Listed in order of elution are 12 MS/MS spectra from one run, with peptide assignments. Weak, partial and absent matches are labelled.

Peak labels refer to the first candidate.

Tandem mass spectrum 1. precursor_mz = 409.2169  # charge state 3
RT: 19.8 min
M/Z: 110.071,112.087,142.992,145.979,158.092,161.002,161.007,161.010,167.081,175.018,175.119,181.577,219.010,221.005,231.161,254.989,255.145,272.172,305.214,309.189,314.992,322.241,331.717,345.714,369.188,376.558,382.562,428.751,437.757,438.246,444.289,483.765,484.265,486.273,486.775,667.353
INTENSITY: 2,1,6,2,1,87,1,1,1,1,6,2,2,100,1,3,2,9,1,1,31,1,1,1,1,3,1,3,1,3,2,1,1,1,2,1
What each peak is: 112.09 [imm(R-NH3)], 158.09 [y1-NH3], 175.12 [y1], 231.16 [b1^2], 255.15 [y2-NH3], 272.17 [y2], 305.21 [intact tag], 345.71 [b3^2], 376.56 [parent-H3PO4^3], 428.75 [b5-H3PO4^2], 438.25 [y4-H3PO4], 667.35 [y6-H3PO4]
Candidate peptides:
#1 [+304.2071]-RQTPS[+79.9663]PR (90%)
PTMs: a TMTpro tag on the N-terminus and phosphorylation on S5; Chemical formula: C42[13C]7H86N15[15N]2O17P; Calculated monoisotopic mass: 1224.6301 Da; Error: -1.0 ppm; Explained intensity: 12%; Protein match: Genetic suppressor element 1 (Gse1, Q3U3C9); Organism: Mus musculus; Precursor neutral mass: 1224.629 Da

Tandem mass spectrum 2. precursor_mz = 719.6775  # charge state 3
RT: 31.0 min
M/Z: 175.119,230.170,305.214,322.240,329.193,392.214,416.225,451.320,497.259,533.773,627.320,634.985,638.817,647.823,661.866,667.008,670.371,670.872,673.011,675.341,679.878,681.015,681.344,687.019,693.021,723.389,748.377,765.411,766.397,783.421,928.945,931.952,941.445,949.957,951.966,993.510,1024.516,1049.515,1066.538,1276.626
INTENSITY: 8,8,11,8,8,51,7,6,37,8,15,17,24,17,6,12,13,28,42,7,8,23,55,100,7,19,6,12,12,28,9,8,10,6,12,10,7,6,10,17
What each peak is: 175.12 [y1], 305.21 [intact tag], 329.19 [y3], 392.21 [y8^2], 416.23 [y4], 497.26 [b6^2], 533.77 [y11-H3PO4^2], 638.82 [b9-H3PO4^2], 647.82 [y13-H3PO4^2], 687.02 [parent-H3PO4^3], 748.38 [b4-NH3], 766.40 [y8-NH3], 783.42 [y8], 993.51 [b6], 1066.54 [y11-H3PO4], 1276.63 [b9-H3PO4]
Candidate peptides:
#1 [+304.2071]-C[+57.0215]SGRLDS[+79.9663]VDGPGRSPGR (90%)
PTMs: a TMTpro tag on the N-terminus, carbamidomethylation on C1 and phosphorylation on S7; Chemical formula: C77[13C]7H143N28[15N]2O32PS; Calculated monoisotopic mass: 2156.0119 Da; Error: -0.5 ppm; Explained intensity: 51%; Protein match: Tensin-3 (Tns3, Q5SSZ5); Organism: Mus musculus; Precursor neutral mass: 2156.011 Da

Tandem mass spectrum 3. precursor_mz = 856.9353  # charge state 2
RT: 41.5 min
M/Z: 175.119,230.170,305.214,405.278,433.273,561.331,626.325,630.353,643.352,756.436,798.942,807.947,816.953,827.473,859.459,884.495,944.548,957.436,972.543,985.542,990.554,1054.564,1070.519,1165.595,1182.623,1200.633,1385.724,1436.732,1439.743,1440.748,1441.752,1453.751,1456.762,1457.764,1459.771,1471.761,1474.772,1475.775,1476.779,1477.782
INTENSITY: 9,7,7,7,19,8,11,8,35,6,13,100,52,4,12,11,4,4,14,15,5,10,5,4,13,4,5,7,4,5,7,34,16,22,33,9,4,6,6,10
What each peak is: 175.12 [y1], 305.21 [intact tag], 405.28 [a1], 433.27 [b1], 561.33 [b2], 626.33 [y6-NH3], 630.35 [b3-H3PO4], 643.35 [y6], 756.44 [y7], 807.95 [parent-H3PO4^2], 827.47 [y8], 859.46 [b6-H3PO4], 884.50 [y9], 957.44 [b6], 972.54 [b7-H3PO4], 985.54 [y10], 1054.56 [y11-H3PO4], 1070.52 [b7], 1182.62 [y12-H3PO4]
Candidate peptides:
#1 [+304.2071]-QQS[+79.9663]TGAIPATQAR (99%)
PTMs: a TMTpro tag on the N-terminus and phosphorylation on S3; Chemical formula: C62[13C]7H119N20[15N]2O26P; Calculated monoisotopic mass: 1711.8579 Da; Error: -1.1 ppm; Explained intensity: 54%; Protein match: Target of Myb1 membrane trafficking protein (Tom1, O88746); Organism: Mus musculus; Precursor neutral mass: 1711.856 Da

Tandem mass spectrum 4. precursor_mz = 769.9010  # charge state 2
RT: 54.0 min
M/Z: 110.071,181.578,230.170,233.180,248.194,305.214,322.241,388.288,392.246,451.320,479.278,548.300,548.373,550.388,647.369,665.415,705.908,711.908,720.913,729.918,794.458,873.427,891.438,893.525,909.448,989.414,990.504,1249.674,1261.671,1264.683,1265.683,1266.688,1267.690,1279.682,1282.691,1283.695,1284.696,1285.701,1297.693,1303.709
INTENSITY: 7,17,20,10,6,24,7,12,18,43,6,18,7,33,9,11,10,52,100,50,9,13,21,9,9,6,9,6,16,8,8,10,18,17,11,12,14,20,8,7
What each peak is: 305.21 [intact tag], 392.25 [b1], 451.32 [y1], 479.28 [b2], 548.30 [b3-H3PO4], 550.39 [y2], 647.37 [b4-H3PO4], 665.42 [y3], 720.91 [parent-H3PO4^2], 794.46 [y4], 891.44 [b6-H3PO4], 893.53 [y5], 989.41 [b6], 990.50 [b7-H3PO4]
Candidate peptides:
#1 [+304.2071]-SSS[+79.9663]VEDVK[+304.2071] (98%)
PTMs: a TMTpro tag on the N-terminus, phosphorylation on S3 and a TMTpro tag on K8; Chemical formula: C50[13C]14H110N11[15N]4O25P; Calculated monoisotopic mass: 1537.7886 Da; Error: -0.7 ppm; Explained intensity: 46%; Protein match: Ankyrin repeat domain 12 (Ankrd12, G5E893); Organism: Mus musculus; Precursor neutral mass: 1537.787 Da

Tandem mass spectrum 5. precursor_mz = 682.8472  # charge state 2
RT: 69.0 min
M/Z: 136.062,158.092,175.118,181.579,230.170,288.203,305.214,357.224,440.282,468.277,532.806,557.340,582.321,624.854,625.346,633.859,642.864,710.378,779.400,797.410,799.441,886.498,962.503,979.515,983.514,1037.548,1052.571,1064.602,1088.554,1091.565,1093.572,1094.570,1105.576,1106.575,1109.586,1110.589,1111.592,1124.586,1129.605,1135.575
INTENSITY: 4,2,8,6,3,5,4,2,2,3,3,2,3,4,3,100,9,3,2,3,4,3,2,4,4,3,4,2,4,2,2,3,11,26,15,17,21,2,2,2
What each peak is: 158.09 [y1-NH3], 175.12 [y1], 288.20 [y2], 305.21 [intact tag], 357.22 [y3-H3PO4], 440.28 [a1], 468.28 [b1], 557.34 [y5-H3PO4], 582.32 [b2], 633.86 [parent-H3PO4^2], 710.38 [b3], 779.40 [b4-H2O], 797.41 [b4], 799.44 [y7-H3PO4], 979.52 [b6-H3PO4]
Candidate peptides:
#1 [+304.2071]-YNQSIS[+79.9663]LR (98%)
PTMs: a TMTpro tag on the N-terminus and phosphorylation on S6; Chemical formula: C50[13C]7H95N14[15N]2O20P; Calculated monoisotopic mass: 1363.6822 Da; Error: -1.7 ppm; Explained intensity: 48%; Protein match: Solute carrier family 53 member 1 (Xpr1, Q9Z0U0); Organism: Mus musculus; Precursor neutral mass: 1363.680 Da

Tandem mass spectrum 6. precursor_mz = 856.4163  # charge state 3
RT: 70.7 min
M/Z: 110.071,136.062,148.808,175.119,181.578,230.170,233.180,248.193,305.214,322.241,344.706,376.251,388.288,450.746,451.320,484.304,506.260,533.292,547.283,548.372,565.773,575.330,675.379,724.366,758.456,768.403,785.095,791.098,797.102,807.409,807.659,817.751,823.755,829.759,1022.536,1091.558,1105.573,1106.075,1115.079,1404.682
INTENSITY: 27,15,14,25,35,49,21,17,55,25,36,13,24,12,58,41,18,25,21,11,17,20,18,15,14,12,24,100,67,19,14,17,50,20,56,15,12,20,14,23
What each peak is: 110.07 [imm(H)], 175.12 [y1], 305.21 [intact tag], 484.30 [b7-H3PO4^2], 533.29 [b7^2], 547.28 [y5], 724.37 [b11-H3PO4^2], 823.76 [parent-H3PO4^3], 1022.54 [y9], 1091.56 [y10-H3PO4], 1404.68 [y13-H3PO4]
Candidate peptides:
#1 [+304.2071]-GPLGLRS[+79.9663]PSES[+79.9663]PQHIAATER (90%)
PTMs: a TMTpro tag on the N-terminus, phosphorylation on S7 and phosphorylation on S11; Chemical formula: C97[13C]7H174N30[15N]2O39P2; Calculated monoisotopic mass: 2566.2267 Da; Error: +0.2 ppm; Explained intensity: 33%; Protein match: Zinc finger FYVE domain-containing protein 26 (Zfyve26, Q5DU37); Organism: Mus musculus; Precursor neutral mass: 2566.227 Da

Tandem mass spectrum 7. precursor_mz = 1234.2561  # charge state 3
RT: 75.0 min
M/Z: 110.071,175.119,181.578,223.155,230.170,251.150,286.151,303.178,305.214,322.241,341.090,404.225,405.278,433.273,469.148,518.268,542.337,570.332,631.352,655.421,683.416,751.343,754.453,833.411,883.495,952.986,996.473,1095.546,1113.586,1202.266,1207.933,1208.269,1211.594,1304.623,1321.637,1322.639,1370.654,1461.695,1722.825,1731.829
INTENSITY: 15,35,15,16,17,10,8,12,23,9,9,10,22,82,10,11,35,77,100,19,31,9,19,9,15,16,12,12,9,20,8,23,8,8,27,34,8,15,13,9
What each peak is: 110.07 [imm(H)], 175.12 [y1], 223.16 [internal HI-CO], 251.15 [internal HI], 286.15 [y2-NH3], 303.18 [y2], 305.21 [intact tag], 404.23 [y3], 405.28 [a1], 433.27 [b1], 518.27 [y4], 542.34 [a2], 570.33 [b2], 631.35 [y5], 655.42 [a3], 683.42 [b3], 754.45 [b4], 833.41 [y7], 883.50 [b5], 996.47 [y8], 1095.55 [y9], 1113.59 [b7], 1304.62 [y11-NH3], 1321.64 [y11], 1322.64 [y11 isotope]
Candidate peptides:
#1 [+304.2071]-QHIAETES[+79.9663]PYQELQGQRPEVYSDLNTQR (90%)
#2 [+304.2071]-QHIAETESPY[+79.9663]QELQGQRPEVYSDLNTQR (5%)
PTMs: a TMTpro tag on the N-terminus and phosphorylation on S8; Chemical formula: C149[13C]7H244N43[15N]2O57P; Calculated monoisotopic mass: 3699.7491 Da; Error: -0.7 ppm; Explained intensity: 78%; Protein match: TYRO protein tyrosine kinase-binding protein (Tyrobp, O54885); Organism: Mus musculus; Precursor neutral mass: 3699.746 Da

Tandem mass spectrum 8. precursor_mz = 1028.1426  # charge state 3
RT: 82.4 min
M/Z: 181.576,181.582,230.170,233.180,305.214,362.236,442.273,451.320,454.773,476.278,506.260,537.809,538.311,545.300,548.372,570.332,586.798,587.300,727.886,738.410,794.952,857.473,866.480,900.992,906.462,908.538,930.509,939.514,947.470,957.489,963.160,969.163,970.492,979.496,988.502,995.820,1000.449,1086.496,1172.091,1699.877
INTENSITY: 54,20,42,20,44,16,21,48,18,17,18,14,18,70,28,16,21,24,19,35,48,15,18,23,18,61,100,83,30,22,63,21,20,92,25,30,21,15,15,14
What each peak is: 305.21 [intact tag], 362.24 [b1], 451.32 [y1], 476.28 [b2], 545.30 [b3-H3PO4], 738.41 [y11^2], 794.95 [y12^2], 900.99 [y14^2]
Candidate peptides:
#1 [+304.2071]-GNS[+79.9663]PSC[+57.0215]QS[+79.9663]PDLPGINRGEETAK[+304.2071] (70%)
#2 [+304.2071]-GNS[+79.9663]PS[+79.9663]C[+57.0215]QSPDLPGINRGEETAK[+304.2071] (15%)
Precursor neutral mass: 3081.406 Da

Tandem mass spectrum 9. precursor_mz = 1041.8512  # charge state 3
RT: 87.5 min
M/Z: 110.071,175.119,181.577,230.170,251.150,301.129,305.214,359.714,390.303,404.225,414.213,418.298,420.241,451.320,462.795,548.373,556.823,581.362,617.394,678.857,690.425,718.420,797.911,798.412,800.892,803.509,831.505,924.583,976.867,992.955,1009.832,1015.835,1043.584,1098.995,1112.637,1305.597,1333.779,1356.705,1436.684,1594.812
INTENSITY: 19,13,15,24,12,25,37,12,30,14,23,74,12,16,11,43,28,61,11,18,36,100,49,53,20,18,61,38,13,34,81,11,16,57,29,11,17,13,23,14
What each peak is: 305.21 [intact tag], 420.24 [b1], 451.32 [y1], 462.80 [y6-H3PO4^2], 548.37 [y2], 617.39 [y3-H3PO4], 797.91 [b14-H3PO4^2], 798.41 [b14-H3PO4^2 isotope], 924.58 [y6-H3PO4], 1333.78 [y10-H3PO4], 1594.81 [b14-H3PO4]
Candidate peptides:
#1 [+304.2071]-DSSLGPGRGEGPPT[+79.9663]PPSQPPLS[+79.9663]PK[+304.2071] (35%)
#2 [+304.2071]-DS[+79.9663]SLGPGRGEGPPTPPSQPPLS[+79.9663]PK[+304.2071] (30%)
#3 [+304.2071]-DSS[+79.9663]LGPGRGEGPPTPPSQPPLS[+79.9663]PK[+304.2071] (25%)
Protein match: Phosphatidylinositol 3,4,5-trisphosphate 5-phosphatase 1 (Inpp5d, Q9ES52); Organism: Mus musculus; Precursor neutral mass: 3122.532 Da

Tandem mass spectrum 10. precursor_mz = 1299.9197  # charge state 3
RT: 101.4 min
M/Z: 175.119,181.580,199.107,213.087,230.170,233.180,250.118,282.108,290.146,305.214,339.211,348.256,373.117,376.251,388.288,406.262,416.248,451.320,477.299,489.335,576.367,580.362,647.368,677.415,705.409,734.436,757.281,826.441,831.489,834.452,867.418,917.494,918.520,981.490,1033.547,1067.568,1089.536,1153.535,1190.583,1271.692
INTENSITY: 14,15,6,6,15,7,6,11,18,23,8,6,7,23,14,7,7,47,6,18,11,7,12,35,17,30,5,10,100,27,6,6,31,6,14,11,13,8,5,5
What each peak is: 199.11 [internal PT], 213.09 [internal PD], 305.21 [intact tag], 339.21 [y3^2], 348.26 [a1], 373.12 [internal PDC[+57.0215]], 376.25 [b1], 416.25 [y5^2], 451.32 [y1], 489.34 [b2], 576.37 [b3], 580.36 [y2], 677.42 [y3], 705.41 [b4], 734.44 [y4], 831.49 [y5], 834.45 [b5], 917.49 [b6-CH4SO], 918.52 [y6], 981.49 [b6], 1033.55 [y7], 1089.54 [b8-CH4SO], 1153.54 [b8], 1190.58 [b9-CH4SO]
Candidate peptides:
#1 [+304.2071]-ALSEEM[+15.9949]GDTLEEGSAS[+79.9663]PTSPDC[+57.0215]SLDSPGPEK[+304.2071] (30%)
#2 [+304.2071]-ALSEEM[+15.9949]GDTLEEGSASPTS[+79.9663]PDC[+57.0215]SLDSPGPEK[+304.2071] (30%)
#3 [+304.2071]-ALSEEM[+15.9949]GDTLEEGSASPTSPDC[+57.0215]S[+79.9663]LDSPGPEK[+304.2071] (10%)
#4 [+304.2071]-ALSEEM[+15.9949]GDTLEEGS[+79.9663]ASPTSPDC[+57.0215]SLDSPGPEK[+304.2071] (10%)
#5 none of these (20%)
Precursor neutral mass: 3896.737 Da

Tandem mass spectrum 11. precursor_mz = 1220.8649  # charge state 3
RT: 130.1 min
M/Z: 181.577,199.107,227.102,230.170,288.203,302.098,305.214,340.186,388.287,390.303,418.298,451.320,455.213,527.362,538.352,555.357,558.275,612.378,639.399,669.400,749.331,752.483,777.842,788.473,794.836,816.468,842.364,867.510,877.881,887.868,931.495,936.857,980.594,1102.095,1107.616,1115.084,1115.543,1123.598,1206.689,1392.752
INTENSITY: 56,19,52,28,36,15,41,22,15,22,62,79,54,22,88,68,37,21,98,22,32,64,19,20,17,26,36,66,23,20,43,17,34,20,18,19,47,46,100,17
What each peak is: 199.11 [internal EP-CO], 227.10 [internal EP], 302.10 [internal EDG], 305.21 [intact tag], 340.19 [internal PEL], 390.30 [a1], 418.30 [b1], 451.32 [y1], 455.21 [internal PELD], 527.36 [a2], 538.35 [y2], 555.36 [b2], 558.28 [b8-H3PO4^2], 612.38 [b3], 639.40 [y3], 669.40 [b4], 752.48 [y4], 788.47 [a5], 816.47 [b5], 867.51 [y5], 931.50 [b6], 936.86 [b14-H3PO4^2], 980.59 [y6], 1115.54 [b8-H3PO4], 1206.69 [y8], 1392.75 [y10]
Candidate peptides:
#1 [+304.2071]-LHGGFDS[+79.9663]DC[+57.0215]S[+79.9663]EDGEALNGEPELDLTSK[+304.2071] (99%)
PTMs: a TMTpro tag on the N-terminus, phosphorylation on S7, carbamidomethylation on C9, phosphorylation on S10 and a TMTpro tag on K27; Chemical formula: C135[13C]14H234N34[15N]4O62P2S; Calculated monoisotopic mass: 3659.5873 Da; Error: -3.9 ppm; Explained intensity: 75%; Protein match: GTP-binding protein 1 (Gtpbp1, O08582); Organism: Mus musculus; Precursor neutral mass: 3659.573 Da

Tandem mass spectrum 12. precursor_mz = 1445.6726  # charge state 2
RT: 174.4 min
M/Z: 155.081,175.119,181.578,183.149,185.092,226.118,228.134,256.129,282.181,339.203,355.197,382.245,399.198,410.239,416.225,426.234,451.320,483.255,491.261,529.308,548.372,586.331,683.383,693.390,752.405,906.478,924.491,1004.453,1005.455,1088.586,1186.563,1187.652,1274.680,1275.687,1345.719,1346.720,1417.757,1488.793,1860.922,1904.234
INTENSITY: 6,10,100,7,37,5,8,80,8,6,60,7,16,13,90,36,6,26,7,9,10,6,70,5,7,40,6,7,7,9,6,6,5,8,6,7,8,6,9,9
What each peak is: 155.08 [internal GP], 175.12 [y1], 185.09 [b2], 226.12 [internal AGP], 228.13 [a3], 256.13 [b3], 282.18 [internal PLA], 339.20 [internal AGPL], 355.20 [b4], 399.20 [y4-NH3], 410.24 [internal PLAAG], 416.23 [y4], 426.23 [b5], 483.26 [b6], 529.31 [y5], 586.33 [y6], 683.38 [y7], 693.39 [b8], 752.41 [y8-H3PO4], 906.48 [y10-H3PO4], 1004.45 [y10], 1005.46 [y10 isotope], 1186.56 [y12-H3PO4]
Candidate peptides:
#1 [+42.0106]-AAAVAGPLAAGGEEAAASVS[+79.9663]LPGS[+79.9663]PGLPGSR (80%)
#2 [+42.0106]-AAAVAGPLAAGGEEAAAS[+79.9663]VSLPGS[+79.9663]PGLPGSR (5%)
Precursor neutral mass: 2889.331 Da

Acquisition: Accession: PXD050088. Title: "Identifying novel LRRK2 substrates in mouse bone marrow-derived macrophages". In terms of species, the sample is from Mus musculus. Sample conditions: material: bone marrow-derived macrophages. The peptides result from digestion with trypsin. Precursors were fragmented using HCD; instrument: Orbitrap Eclipse.